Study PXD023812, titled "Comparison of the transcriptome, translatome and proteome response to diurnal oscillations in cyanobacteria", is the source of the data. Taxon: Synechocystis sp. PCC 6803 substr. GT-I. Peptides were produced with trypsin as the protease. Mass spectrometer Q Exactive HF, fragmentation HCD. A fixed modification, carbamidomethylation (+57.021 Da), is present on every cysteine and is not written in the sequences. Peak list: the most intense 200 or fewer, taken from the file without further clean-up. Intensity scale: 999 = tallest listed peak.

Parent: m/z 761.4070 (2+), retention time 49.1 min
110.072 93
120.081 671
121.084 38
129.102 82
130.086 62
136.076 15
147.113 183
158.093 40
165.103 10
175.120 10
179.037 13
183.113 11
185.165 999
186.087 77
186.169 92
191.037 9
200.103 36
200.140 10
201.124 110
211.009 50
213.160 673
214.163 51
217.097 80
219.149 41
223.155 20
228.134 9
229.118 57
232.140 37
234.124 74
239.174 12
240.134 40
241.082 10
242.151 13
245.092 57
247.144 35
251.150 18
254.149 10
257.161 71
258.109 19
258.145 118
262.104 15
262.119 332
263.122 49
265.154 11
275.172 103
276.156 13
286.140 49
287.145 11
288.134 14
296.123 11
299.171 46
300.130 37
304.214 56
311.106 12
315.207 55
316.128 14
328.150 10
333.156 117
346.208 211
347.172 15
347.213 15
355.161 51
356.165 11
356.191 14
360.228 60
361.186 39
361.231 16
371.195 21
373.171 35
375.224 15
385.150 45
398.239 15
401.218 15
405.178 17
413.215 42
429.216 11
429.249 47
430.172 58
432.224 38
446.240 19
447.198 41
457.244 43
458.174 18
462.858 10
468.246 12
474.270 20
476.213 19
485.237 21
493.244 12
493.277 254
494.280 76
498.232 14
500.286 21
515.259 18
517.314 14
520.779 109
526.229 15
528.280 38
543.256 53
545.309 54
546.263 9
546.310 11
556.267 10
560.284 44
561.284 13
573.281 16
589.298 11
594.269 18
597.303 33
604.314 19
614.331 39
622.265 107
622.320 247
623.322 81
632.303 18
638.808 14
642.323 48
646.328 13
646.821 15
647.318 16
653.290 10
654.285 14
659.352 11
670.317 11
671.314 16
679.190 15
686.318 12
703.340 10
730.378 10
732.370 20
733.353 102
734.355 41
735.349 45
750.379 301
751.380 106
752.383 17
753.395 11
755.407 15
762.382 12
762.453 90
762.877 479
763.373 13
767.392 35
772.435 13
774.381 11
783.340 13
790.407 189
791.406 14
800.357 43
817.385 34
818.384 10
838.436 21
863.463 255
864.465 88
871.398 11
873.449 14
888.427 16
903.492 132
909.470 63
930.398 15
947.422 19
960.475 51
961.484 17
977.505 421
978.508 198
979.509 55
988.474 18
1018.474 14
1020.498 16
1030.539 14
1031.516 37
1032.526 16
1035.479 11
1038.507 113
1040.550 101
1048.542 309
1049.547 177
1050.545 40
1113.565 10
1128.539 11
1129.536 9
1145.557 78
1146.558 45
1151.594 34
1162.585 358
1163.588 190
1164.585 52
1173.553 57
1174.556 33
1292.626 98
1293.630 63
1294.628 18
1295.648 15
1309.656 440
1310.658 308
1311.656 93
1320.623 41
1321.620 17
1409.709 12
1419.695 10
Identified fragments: 120.08 imm(F); 121.08 imm(F) M+1; 129.10 y(1)-H2O; 130.09 y(1)-NH3; 147.11 y(1); 158.09 int NA-CO; 185.17 a(2); 186.09 int NA; 186.17 a(2) M+1; 200.10 int AQ; 200.14 int NL-CO; 213.16 b(2); 214.16 b(2) M+1; 219.15 int VF-CO; 228.13 int NL; 234.12 int FN-CO; 242.15 int LQ; 247.14 int VF; 257.16 y(2)-H2O; 258.11 int QE; 258.15 y(2)-NH3; 262.12 int FN; 263.12 int FN M+1; 275.17 y(2); 299.17 int ANL; 300.13 int NAN; 333.16 int FNA; 346.21 y(3); 347.17 int FAQ; 347.21 y(3) M+1; 356.19 int NLQ; 360.23 b(3); 361.19 int VFN; 361.23 b(3) M+1; 371.20 int LQE; 405.18 int QEF; 413.22 int NANL; 432.22 int VFNA; 447.20 int FNAN; 457.24 b(4)-NH3; 474.27 b(4); 476.21 int QEFA; 485.24 int NLQE; 493.28 y(4); 494.28 y(4) M+1; 517.31 a(5); 528.28 b(5)-NH3; 545.31 b(5); 546.31 b(5) M+1; 573.28 y(10)-NH3 2+; 604.31 y(5)-H2O; 622.32 y(5); 623.32 y(5) M+1; 642.32 b(6)-NH3; 646.33 y(11)-H2O 2+; 646.82 y(11)-NH3 2+; 647.32 y(11)-NH3 2+ M+1; 659.35 b(6); 732.37 y(6)-H2O; 733.35 y(6)-NH3; 734.36 y(6)-NH3 M+1; 750.38 y(6); 751.38 y(6) M+1; 752.38 y(6) M+2; 755.41 b(7)-NH3; 772.44 b(7); 863.46 y(7); 864.47 y(7) M+1; 960.48 y(8)-NH3; 961.48 y(8)-NH3 M+1; 977.51 y(8); 978.51 y(8) M+1; 979.51 y(8) M+2; 1030.54 y(9)-H2O; 1031.52 y(9)-NH3; 1032.53 y(9)-NH3 M+1; 1048.54 y(9); 1049.55 y(9) M+1; 1050.55 y(9) M+2; 1145.56 y(10)-NH3; 1146.56 y(10)-NH3 M+1; 1162.59 y(10); 1163.59 y(10) M+1; 1164.59 y(10) M+2; 1292.63 y(11)-NH3; 1293.63 y(11)-NH3 M+1; 1294.63 y(11)-NH3 M+2; 1309.66 y(11); 1310.66 y(11) M+1; 1311.66 y(11) M+2
Plausible peptides:
#1 LVFNANLQEFAQK (confidence 0.99)
Formula: C70H108N18O20 | Monoisotopic mass: 1520.7987 Da | Precursor error: +0.5 ppm | Bonds covered: 11 of 12 | Source protein: Slr0326 protein (slr0326, Q55533) | Residues: 84-96 | Organism: Synechocystis sp. | Order not fixed by the main ion series: L1-V2
Probably co-isolated: DLGSIEAAYQTVEK (2+, m/z 762.38): 229.12 b(2); 276.16 y(2); 286.14 b(3); 373.17 b(4); 375.22 y(3); 767.39 y(6); 838.44 y(7); 909.47 y(8); 1038.51 y(9); 1151.59 y(10); 1295.65 y(12)